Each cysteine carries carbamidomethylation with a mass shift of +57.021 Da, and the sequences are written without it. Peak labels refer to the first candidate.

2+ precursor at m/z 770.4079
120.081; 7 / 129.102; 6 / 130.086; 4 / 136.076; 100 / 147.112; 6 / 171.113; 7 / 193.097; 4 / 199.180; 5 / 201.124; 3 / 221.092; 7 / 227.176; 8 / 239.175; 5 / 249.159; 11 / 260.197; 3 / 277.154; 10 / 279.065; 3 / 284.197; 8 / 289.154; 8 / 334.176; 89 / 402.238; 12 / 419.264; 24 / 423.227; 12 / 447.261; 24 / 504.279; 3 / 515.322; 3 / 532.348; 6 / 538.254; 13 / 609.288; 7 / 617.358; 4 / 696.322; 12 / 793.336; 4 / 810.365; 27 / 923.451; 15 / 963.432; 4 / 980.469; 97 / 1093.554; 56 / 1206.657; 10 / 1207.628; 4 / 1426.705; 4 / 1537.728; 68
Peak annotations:
147.11: y1 +K
260.20: y2 +L
423.23: y3 +M(diox)
538.25: y4 +D
609.29: y5 +A
696.32: y6 +S
810.37: y7 +N
923.45: y8 +L
980.47: y9 +G
1093.55: y10 +L
171.11: b2 +IG
334.18: b3 +Y
447.26: b4 +L
129.10: y1-H2O
130.09: y1-NH3
793.34: y7-NH3
419.26: a4
193.10: int(GY-CO)
199.18: int(LL-CO)
221.09: int(GY)
227.18: int(LL)
249.16: int(YL-CO)
277.15: int(YL)
279.07: int(DM(diox))
284.20: int(LLG)
136.08: Y immonium
Peptide matches:
- IGYLLGLNSADM(diox)LK [strong, 90%]
Precursor mass error: -0.1 ppm; Order not shown by the fragments: I1-G2

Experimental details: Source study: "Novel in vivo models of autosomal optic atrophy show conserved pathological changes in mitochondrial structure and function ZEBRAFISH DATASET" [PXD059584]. Sample organism: Danio rerio. Sample details: material: larval heads. Digest: trypsin. Tandem mass spectra were obtained on Q Exactive. Fragment m/z values are singly charged equivalents where a charge could be assigned, and as recorded otherwise.